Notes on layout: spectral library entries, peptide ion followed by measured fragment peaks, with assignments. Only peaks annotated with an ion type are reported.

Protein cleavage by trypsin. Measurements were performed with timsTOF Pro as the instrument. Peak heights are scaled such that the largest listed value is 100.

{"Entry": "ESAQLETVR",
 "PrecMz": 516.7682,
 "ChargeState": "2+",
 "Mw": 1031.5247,
 "mz_array": [903.48,816.45,799.43,745.42,728.39,727.41,617.36,600.33,599.35,511.25,504.27,487.25,486.26,416.17,398.17,375.23,358.21,344.18,287.13,274.18,270.10,257.16],
 "intensity_array": [15,36,4,54,58,4,100,3,3,1,66,4,11,2,5,19,3,2,5,3,6,2],
 "assignment": ["y8","y7","y7-NH3","y6","y6-NH3","y6-H2O","y5","y5-NH3","y5-H2O","b5-H2O","y4","y4-NH3","y4-H2O","b4","b4-H2O","y3","y3-NH3","int(LET)","int(SAQ)","y2","b3-H2O","y2-NH3"]}
Conf.: 99%